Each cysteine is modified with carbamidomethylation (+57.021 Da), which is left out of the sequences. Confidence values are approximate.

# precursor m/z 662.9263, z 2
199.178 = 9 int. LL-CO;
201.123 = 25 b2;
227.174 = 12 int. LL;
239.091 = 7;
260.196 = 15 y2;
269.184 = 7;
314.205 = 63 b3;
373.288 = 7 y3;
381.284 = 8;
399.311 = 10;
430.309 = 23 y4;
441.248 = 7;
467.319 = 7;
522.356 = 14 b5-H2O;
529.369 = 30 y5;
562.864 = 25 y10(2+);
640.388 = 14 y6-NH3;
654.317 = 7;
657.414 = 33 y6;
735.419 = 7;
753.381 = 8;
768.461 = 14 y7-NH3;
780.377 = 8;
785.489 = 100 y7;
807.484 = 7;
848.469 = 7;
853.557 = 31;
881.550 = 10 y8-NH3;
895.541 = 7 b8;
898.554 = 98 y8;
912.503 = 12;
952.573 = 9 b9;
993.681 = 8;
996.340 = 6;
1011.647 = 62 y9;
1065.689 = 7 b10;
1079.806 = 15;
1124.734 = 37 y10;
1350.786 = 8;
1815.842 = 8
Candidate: SLLLLQQVGLIK
Estimated confidence: high
Lower-ranked matches: n/a
Modified residues: none
Formula: C62H113N15O16
Error: -8.2 ppm
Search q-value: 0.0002
Neutral mass: 1323.838 Da
Order not fixed by the main ion series: S1-L2, I11-K12

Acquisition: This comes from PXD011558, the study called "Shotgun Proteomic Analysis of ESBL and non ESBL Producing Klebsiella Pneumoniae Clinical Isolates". Material from Klebsiella pneumoniae subsp. pneumoniae KP5-1 was analysed. Protein cleavage by trypsin. MS/MS acquired on TripleTOF 5600.